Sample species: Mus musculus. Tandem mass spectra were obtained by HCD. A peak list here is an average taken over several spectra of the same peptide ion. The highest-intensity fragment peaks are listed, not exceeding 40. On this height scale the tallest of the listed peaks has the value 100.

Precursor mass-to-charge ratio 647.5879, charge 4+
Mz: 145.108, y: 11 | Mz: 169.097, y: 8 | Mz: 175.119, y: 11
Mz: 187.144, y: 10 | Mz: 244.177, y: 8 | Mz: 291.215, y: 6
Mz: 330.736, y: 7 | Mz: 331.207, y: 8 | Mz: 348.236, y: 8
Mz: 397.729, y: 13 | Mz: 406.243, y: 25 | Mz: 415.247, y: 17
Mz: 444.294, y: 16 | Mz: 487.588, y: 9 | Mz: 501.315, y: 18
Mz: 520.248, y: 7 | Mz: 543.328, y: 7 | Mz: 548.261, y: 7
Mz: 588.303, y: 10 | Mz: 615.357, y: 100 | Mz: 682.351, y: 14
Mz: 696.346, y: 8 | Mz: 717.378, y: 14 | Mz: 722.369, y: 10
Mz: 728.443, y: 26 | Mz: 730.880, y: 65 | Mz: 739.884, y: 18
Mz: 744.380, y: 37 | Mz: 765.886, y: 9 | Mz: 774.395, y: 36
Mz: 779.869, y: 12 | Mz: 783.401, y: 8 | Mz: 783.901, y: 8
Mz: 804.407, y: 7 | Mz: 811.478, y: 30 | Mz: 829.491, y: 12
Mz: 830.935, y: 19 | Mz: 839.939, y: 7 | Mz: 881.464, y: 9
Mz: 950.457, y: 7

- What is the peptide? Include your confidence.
  (itraq4)-VSIGNITLSPAVSRHS(ph)PVQMNR, 90%; or (itraq4)-VSIGNITLSPAVS(ph)RHSPVQMNR, 5%
Same sequence; the site is what is uncertain.

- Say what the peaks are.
  whole tag 145.108 | internal-PA 169.097 | y1 175.119 | b1 244.177 | b2 331.207 | b3 444.294 | b4 501.315 | y13+++ 520.248 | y4 548.261 | b5 615.357 | y12-H3PO4++ 682.351 | y18+++ 696.346 | b6 728.443 | y13-H3PO4++ 730.880 | y6 744.380 | y14-H3PO4++ 774.395 | y13++ 779.869 | b7-H2O 811.478 | b7 829.491 | y15-H3PO4++ 830.935 | y16-H3PO4++ 881.464 | y8-H3PO4 950.457

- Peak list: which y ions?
  y1, y4, y6, y13 and y18.

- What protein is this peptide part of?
  F-BAR domain only protein 2 (Fcho2, Q3UQN2), residues 379 to 400.

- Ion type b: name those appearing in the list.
  b1, b2, b3, b4, b5, b6 and b7.

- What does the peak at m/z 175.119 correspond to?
  m/z 175.119 = y1; the last residue (R), charge 1+.